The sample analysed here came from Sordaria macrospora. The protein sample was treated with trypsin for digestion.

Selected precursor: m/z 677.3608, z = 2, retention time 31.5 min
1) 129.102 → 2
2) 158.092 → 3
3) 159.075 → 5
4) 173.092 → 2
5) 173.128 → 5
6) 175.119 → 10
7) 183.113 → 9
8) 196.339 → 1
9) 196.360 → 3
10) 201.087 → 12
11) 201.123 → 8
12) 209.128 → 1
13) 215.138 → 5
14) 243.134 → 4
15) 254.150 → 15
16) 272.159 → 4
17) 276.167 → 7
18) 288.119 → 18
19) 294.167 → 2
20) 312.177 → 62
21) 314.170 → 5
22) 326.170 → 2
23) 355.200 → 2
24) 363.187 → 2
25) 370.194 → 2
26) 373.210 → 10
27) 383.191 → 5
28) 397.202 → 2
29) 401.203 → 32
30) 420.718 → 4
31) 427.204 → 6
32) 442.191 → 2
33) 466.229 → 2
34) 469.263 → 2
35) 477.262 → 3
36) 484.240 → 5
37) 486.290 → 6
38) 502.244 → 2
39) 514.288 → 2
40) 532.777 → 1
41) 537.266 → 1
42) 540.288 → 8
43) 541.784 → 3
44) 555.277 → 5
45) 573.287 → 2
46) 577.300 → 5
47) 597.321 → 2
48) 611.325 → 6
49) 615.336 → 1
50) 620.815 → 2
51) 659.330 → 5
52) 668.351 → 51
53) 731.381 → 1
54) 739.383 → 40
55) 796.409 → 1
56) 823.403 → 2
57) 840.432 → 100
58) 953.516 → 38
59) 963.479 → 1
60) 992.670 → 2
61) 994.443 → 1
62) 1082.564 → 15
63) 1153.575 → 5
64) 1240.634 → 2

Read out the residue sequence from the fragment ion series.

The 2+ precursor at m/z 677.3608 corresponds to a neutral mass of 1352.707 Da.

The y-ion series, read from the C-terminus, with a start of 19.018 (water plus a proton):
y1 175.119: +156.101 = R
y2 312.177: +137.058 = H
y3 427.204: +115.027 = D
y4 540.288: +113.084 = L/I
y5 611.325: +71.037 = A
y6 668.351: +57.026 = G
y7 739.383: +71.032 = A
y8 840.432: +101.049 = T
y9 953.516: +113.084 = L/I
y10 1082.564: +129.048 = E
y12 1240.634: +158.070 = a mass that would fit A + S, or G + T
Beyond the last y ion, up to the whole peptide (MH+): 113.08 = L/I

b ladder, read from the N-terminal end, beginning with a proton (1.007):
b2 201.123: +200.116 = a mass that would fit L/I + S, or T + V
b3 272.159: +71.036 = A
b4 401.203: +129.044 = E
b5 514.288: +113.085 = L/I
b6 615.336: +101.048 = T

The complement of y 1240.634 lies 87.04 from b 201.123: S

Calculated mass 1352.705 Da; matched peptide LSAEITAGAIDHR. The steps do not tell L from I, so the letters chosen there are not shown by the ladders.

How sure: very high, 99%
Labelled peaks: y1-NH3 (158.092), internal-SA (159.075), internal-TA (173.092), a2 (173.128), y1 (175.119), b2-H2O (183.113), internal-AE (201.087), b2 (201.123), internal-IT (215.138), internal-EI (243.134), b3-H2O (254.150), b3 (272.159), internal-SAE (288.119), y2-H2O (294.167), y2 (312.177), internal-AEI (314.170), y7^2 (370.194), a4 (373.210), b4-H2O (383.191), b4 (401.203), y8^2 (420.718), y3 (427.204), y9^2 (477.262), a5 (486.290), b5 (514.288), y10-H2O^2 (532.777), y4 (540.288), y10^2 (541.784), y11^2 (577.300), b6-H2O (597.321), y5 (611.325), b6 (615.336), y12^2 (620.815), y6 (668.351), y7 (739.383), b9-H2O (796.409), y8-NH3 (823.403), y8 (840.432), y9 (953.516), y10 (1082.564), y12 (1240.634)